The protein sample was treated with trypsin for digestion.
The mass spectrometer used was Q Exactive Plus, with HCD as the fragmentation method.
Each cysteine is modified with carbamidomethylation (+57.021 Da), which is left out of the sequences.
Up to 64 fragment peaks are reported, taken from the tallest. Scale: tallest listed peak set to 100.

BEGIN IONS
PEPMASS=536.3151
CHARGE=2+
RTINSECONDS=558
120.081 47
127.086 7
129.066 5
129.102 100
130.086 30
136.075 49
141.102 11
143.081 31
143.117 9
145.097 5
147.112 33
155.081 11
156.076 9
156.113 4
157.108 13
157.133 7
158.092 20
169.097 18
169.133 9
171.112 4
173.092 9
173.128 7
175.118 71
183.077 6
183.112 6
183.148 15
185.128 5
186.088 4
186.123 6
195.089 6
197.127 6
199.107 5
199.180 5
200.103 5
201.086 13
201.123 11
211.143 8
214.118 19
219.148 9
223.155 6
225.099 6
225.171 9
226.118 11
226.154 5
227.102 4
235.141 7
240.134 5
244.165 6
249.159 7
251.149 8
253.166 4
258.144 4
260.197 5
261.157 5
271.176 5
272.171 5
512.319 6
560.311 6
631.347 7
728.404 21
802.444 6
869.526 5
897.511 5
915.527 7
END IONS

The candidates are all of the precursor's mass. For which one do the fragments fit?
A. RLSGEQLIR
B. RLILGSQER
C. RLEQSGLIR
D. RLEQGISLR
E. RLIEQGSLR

RLIEQGSLR, listed as E. Ion types: b and y; matched: 4 for A, 4 for B, 4 for C, 4 for D and 6 for E.

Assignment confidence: 0.98
Annotated peaks:
- y1-18, 157.108
- y1-17, 158.092
- y1, 175.118
- b2-17, 253.166
- y2-17, 271.176
- b4, 512.319
- y5, 560.311
- y7, 802.444
- b8, 897.511
- y8, 915.527